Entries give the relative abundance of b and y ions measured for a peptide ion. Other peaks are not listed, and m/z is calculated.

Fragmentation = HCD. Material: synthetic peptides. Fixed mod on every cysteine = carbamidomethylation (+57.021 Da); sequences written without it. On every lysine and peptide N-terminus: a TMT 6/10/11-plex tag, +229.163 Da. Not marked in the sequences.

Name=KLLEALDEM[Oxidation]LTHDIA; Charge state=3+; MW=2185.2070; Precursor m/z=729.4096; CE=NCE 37
m/z, Relative, label
294.218, 6.0, b1²⁺
350.760, 13.0, b2²⁺
407.302, 19.0, b3²⁺
455.225, 14.0, y4
471.823, 32.0, b4²⁺
507.342, 30.0, b5²⁺
556.273, 3.0, y5
563.884, 23.0, b6²⁺
621.397, 92.0, b7²⁺
685.918, 100.0, b8²⁺
700.512, 2.0, b2
759.436, 37.0, b9²⁺
813.596, 3.0, b3
815.978, 12.0, b10²⁺
866.502, 5.0, b11²⁺
942.639, 5.0, b4
1013.676, 5.0, b5
1126.760, 2.0, b6
1241.787, 4.0, b7
1370.830, 2.0, b8
END

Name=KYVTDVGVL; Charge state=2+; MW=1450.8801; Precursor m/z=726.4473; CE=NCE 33
m/z, Relative, label
132.102, 1.0, y1
231.170, 3.0, y2
475.807, 5.0, b4²⁺
533.321, 86.0, b5²⁺
582.855, 29.0, b6²⁺
587.428, 2.0, b1
611.366, 100.0, b7²⁺
660.900, 54.0, b8²⁺
750.491, 1.0, b2
849.560, 2.0, b3
1065.635, 4.0, b5
1164.703, 2.0, b6
1221.724, 4.0, b7
END

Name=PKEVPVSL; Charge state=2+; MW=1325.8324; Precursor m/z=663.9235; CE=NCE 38
m/z, Relative, label
132.102, 3.0, y1
219.134, 11.0, y2
318.202, 1.0, y3
415.255, 14.0, y4
456.800, 100.0, b4²⁺
505.326, 40.0, b5²⁺
514.324, 2.0, y5
554.860, 64.0, b6²⁺
598.376, 24.0, b7²⁺
684.481, 3.0, b2
813.523, 25.0, b3
912.592, 23.0, b4
1009.645, 1.0, b5
1108.713, 2.0, b6
END